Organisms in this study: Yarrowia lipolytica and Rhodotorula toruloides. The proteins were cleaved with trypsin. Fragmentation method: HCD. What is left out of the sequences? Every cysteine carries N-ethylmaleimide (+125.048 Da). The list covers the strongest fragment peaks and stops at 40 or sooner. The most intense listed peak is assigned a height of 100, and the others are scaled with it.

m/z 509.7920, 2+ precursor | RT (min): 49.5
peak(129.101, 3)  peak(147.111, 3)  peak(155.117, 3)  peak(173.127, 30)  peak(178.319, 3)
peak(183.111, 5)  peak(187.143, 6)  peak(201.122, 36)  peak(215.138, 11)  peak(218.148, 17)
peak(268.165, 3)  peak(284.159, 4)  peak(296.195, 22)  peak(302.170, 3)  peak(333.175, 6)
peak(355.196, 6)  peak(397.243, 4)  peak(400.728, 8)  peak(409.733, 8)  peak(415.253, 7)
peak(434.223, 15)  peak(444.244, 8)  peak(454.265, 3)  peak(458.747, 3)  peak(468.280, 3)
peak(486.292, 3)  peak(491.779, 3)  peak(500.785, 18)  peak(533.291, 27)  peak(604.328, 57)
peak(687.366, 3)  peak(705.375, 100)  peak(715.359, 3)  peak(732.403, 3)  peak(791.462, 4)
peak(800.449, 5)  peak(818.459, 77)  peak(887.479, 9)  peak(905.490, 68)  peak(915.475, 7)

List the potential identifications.
1. LSLTAVTDAK 99%

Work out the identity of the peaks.
705.375	y7
818.459	y8
905.490	y9
604.328	y6
201.122	b2
173.127	a2
533.291	y5
296.195	b3-H2O
500.785	parent-H2O++
218.148	y2
434.223	y4
215.138	LT internal
887.479	y9-H2O
409.733	y8++
400.728	y8-H2O++
444.244	y9-H2O++
415.253	b4
333.175	y3
187.143	LT-CO internal
183.111	b2-H2O
800.449	y8-H2O
397.243	b4-H2O
284.159	SLT-H2O internal
302.170	SLT internal
147.111	y1
687.366	y7-H2O
468.280	b5-H2O
129.101	y1-H2O
486.292	b5